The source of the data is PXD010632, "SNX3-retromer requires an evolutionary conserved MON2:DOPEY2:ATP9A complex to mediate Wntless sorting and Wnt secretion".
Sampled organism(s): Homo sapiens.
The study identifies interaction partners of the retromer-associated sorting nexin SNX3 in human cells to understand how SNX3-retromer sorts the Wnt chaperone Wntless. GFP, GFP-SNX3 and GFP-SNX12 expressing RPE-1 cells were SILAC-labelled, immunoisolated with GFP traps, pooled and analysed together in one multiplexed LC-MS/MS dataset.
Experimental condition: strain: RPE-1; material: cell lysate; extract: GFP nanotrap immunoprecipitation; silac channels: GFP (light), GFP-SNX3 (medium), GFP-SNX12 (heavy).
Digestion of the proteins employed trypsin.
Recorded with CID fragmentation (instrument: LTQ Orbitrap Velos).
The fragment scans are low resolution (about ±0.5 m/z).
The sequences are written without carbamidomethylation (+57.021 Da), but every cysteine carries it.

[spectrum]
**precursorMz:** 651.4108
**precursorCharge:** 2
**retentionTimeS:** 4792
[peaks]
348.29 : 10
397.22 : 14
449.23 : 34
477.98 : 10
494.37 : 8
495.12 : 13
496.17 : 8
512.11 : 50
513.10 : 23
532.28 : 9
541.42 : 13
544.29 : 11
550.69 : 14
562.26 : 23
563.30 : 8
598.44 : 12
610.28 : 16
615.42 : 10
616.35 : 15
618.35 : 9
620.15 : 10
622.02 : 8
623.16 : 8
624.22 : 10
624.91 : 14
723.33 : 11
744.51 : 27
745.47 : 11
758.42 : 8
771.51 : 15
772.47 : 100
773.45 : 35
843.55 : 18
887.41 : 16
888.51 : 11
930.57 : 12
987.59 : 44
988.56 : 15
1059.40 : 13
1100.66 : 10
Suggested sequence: SNLGSVVLQLK[Label:13C(6)15N(2)]K[Label:13C(6)15N(2)]
Posterior probability: 0.99
Formula: C45[13C]12H104N12[15N]4O17 | Theoretical neutral mass: 1300.8049 Da | Intensity explained: 22% | Bond coverage: 6 of 11 | Protein's organism: Homo sapiens | Neutral mass: 1300.807 Da
Peak annotations:
494.37: y9 2+
532.28: y4
744.51: y6
745.47: y6 13C
843.55: y7
930.57: y8
987.59: y9
988.56: y9 13C
1100.66: y10